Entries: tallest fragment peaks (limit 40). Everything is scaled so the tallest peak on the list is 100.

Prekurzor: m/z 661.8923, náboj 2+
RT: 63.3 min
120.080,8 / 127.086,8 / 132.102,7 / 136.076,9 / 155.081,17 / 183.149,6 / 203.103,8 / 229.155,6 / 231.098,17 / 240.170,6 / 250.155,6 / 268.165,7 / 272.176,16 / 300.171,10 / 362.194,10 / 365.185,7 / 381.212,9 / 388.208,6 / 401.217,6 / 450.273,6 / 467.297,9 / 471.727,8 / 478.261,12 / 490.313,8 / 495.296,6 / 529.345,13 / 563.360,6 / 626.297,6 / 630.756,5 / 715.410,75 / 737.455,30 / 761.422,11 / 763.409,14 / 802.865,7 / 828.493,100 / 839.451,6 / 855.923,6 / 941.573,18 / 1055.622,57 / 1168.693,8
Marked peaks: 132.102 y1 +L; 529.345 y5; 715.410 y7 +GE; 828.493 y8 +L; 941.573 y9 +I; 1055.622 y10 +N; 155.081 b2 +GP; 268.165 b3 +I; 495.296 b5 +NI; 250.155 b3-H2O; 365.185 b4-NH3; 478.261 b5-NH3; 127.086 a2; 240.170 a3; 467.297 a5
Leading candidate: GPINILGEGRLAL (very strong)
Modified residues: none
Molecular formula: C59H103N17O17
Mass error: -1.3 ppm
Matched intensity: 60%
Cleavages seen: 7 of 12
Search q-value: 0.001
Stretches of unproven order: G1-P2, G7-E8, G9-A12

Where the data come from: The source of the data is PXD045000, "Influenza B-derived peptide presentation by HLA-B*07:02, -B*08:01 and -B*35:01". The specimen is from Homo sapiens. Experimental condition: strain: C1R.B*07:02; material: B-lymphoblastoid cells; genotype: transfected with HLA-B*07:02; treatment: uninfected; extract: HLA class I peptides immunopurified with W6/32 antibody; fraction: pool 5. Keep in mind that nobody digested this sample with a protease before measuring it. MS/MS acquired on Q Exactive.